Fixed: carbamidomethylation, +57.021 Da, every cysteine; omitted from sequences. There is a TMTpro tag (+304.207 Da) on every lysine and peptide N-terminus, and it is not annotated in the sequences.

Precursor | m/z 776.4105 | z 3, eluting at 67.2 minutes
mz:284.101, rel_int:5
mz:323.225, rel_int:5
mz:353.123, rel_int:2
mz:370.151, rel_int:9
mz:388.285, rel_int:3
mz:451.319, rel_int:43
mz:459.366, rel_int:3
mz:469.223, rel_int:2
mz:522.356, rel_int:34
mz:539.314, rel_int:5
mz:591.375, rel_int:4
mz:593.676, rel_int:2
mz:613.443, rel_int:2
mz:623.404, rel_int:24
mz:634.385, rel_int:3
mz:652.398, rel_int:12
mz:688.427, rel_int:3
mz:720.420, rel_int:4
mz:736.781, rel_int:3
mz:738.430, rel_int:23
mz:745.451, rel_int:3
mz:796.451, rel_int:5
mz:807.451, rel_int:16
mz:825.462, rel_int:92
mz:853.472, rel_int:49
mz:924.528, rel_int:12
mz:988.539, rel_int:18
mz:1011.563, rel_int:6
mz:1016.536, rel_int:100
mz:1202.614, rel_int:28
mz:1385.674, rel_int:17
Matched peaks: 451.319: y_1, 522.356: y_2, 623.404: y_3, 738.430: y_4, 825.462: y_5, 924.528: y_6, 1011.563: y_7, 539.314: b_2, 652.398: b_3, 796.451: b_5, 853.472: b_6, 1016.536: b_7, 1202.614: b_8, 720.420: y_4-H2O, 807.451: y_5-H2O, 634.385: b_3-H2O, 1385.674: b_10-H2O, 988.539: a_7
Likeliest peptide: FSLSGGYWNSVSDTAK
Certainty: 99%
Close rivals: n/a
Modifications: only the fixed ones
Formula: C93[13C]14H161N21[15N]4O32
Mass error: +0.3 ppm
Intensity explained: 91%
Protein match: Ribosomal protein S6 kinase alpha-3 (RPS6KA3, P51812)
Organism: Homo sapiens
Measured neutral mass: 2326.210 Da
Residues the ladder does not order: F1-S2, S4-G5

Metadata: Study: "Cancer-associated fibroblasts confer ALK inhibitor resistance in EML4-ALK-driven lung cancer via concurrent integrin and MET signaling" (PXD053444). The biological material was derived from Homo sapiens. Sample conditions: run type: fraction series; extract: whole proteome (no phospho-enrichment); tmt channels: vehicle (DMSO) or ALK inhibitor (AL1), monoculture or coculture with fibroblasts, 4 replicates each; fraction: 24. The proteins had been digested by trypsin. Spectra were acquired on Q Exactive.